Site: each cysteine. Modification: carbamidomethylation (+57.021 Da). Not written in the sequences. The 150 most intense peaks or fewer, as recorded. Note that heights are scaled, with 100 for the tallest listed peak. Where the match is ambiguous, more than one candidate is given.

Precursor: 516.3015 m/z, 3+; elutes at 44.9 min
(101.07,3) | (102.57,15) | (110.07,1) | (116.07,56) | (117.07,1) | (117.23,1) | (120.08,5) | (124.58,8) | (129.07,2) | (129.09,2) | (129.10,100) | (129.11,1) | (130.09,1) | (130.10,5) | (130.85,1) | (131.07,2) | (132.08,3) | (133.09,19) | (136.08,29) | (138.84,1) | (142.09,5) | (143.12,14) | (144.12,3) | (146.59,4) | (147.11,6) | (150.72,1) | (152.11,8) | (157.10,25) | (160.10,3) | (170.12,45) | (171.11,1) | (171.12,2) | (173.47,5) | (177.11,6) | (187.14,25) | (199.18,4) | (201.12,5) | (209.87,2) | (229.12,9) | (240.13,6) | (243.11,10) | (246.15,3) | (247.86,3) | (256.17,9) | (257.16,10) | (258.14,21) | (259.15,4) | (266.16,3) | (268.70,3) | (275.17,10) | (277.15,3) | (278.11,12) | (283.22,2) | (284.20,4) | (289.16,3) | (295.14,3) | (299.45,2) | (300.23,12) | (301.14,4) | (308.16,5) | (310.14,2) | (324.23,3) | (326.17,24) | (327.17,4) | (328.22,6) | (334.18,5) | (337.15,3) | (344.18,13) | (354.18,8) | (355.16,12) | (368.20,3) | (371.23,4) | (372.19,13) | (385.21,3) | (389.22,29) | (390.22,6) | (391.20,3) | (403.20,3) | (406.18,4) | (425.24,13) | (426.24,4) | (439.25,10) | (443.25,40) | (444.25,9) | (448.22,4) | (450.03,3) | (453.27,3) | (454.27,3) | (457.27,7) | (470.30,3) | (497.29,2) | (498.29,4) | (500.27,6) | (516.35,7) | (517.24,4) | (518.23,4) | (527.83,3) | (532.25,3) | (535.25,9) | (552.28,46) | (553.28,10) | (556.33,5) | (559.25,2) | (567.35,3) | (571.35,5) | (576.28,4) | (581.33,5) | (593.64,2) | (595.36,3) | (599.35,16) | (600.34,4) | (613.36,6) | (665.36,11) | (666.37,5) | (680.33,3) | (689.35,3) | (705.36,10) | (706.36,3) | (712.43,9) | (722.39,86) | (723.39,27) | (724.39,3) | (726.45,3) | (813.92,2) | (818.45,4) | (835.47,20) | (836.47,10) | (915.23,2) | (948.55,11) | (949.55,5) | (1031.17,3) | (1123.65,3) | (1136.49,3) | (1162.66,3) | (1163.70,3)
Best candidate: GVVEK(hib)LIGLYNQK, probable
Modified residues: hydroxyisobutyrylation on K5
Chemical formula: C71H119N17O21
Monoisotopic mass: 1545.8766 Da
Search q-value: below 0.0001
Stretches of unproven order: none
Peaks accounted for: immonium Q = 101.07 | a2 = 129.10 | y1-17 = 130.09 | a2 M+1 = 130.10 | immonium Y = 136.08 | int(IG-28) = 143.12 | int(IG-28) M+1 = 144.12 | y1 = 147.11 | b2 = 157.10 | int(IG) = 171.11 | int(VE-28) = 201.12 | int(VE) = 229.12 | int(NQ) = 243.11 | b3 = 256.17 | y2-18 = 257.16 | y2-17 = 258.14 | y2-17 M+1 = 259.15 | y2 = 275.17 | int(YN) = 278.11 | int(LIG) = 284.20 | int(K(hib)L-28) = 300.23 | int(EK(hib)-18) = 326.17 | int(K(hib)L) = 328.22 | int(GLY) = 334.18 | int(EK(hib)) = 344.18 | y3-17 = 372.19 | b4 = 385.21 | y3 = 389.22 | y3 M+1 = 390.22 | int(LYN) = 391.20 | int(YNQ) = 406.18 | int(VEK(hib)-18) = 425.24 | int(VEK(hib)-18) M+1 = 426.24 | int(EK(hib)L-18) = 439.25 | int(VEK(hib)) = 443.25 | int(VEK(hib)) M+1 = 444.25 | int(GLYN) = 448.22 | int(EK(hib)L) = 457.27 | y12(3+) = 497.29 | y4-17 = 535.25 | y4 = 552.28 | y4 M+1 = 553.28 | int(VEK(hib)L) = 556.33 | a5 = 571.35 | b5-18 = 581.33 | b5 = 599.35 | y5 = 665.36 | y5 M+1 = 666.37 | y6-17 = 705.36 | y6-17 M+1 = 706.36 | b6 = 712.43 | y6 = 722.39 | y6 M+1 = 723.39 | y6 M+2 = 724.39 | y7-17 = 818.45 | y7 = 835.47 | y7 M+1 = 836.47 | y8 = 948.55 | y8 M+1 = 949.55

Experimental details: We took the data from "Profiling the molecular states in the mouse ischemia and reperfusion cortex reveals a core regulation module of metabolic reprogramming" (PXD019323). The sample was prepared from Mus musculus. The protease here was trypsin. For these measurements the instrument was Q Exactive Plus and fragmentation was done by HCD.